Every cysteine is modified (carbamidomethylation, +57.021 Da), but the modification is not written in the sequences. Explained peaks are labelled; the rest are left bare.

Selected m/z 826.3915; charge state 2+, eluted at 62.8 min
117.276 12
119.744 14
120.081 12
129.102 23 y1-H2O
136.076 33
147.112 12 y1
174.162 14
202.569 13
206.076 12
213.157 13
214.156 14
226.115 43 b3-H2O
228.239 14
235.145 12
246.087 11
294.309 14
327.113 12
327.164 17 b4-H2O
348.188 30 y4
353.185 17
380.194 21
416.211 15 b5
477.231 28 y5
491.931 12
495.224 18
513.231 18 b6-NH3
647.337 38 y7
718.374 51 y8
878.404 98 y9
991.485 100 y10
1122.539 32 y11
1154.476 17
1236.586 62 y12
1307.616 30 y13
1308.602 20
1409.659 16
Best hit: GSVTANMLCAGLESGGK
Assignment confidence: 99%
Share of listed intensity explained: 65%; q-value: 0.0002; From protein: Mannan-binding lectin serine protease 2 (MASP2, O00187); Residues: 610-626; Neutral mass: 1650.768 Da; Stretches of unproven order: G1-T4, G11-L12, S14-G16

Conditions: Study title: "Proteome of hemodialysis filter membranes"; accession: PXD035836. Taxonomy: Homo sapiens. The sample: material: hemodialysis membrane eluate; clinical group: end stage renal disease; treatment: hemodialysis; extract: chaotropic buffer elution; time: day 5; method: Orbitrap Exploris 480 with FAIMS. The sample was digested using trypsin. The peptide ions were fragmented by HCD.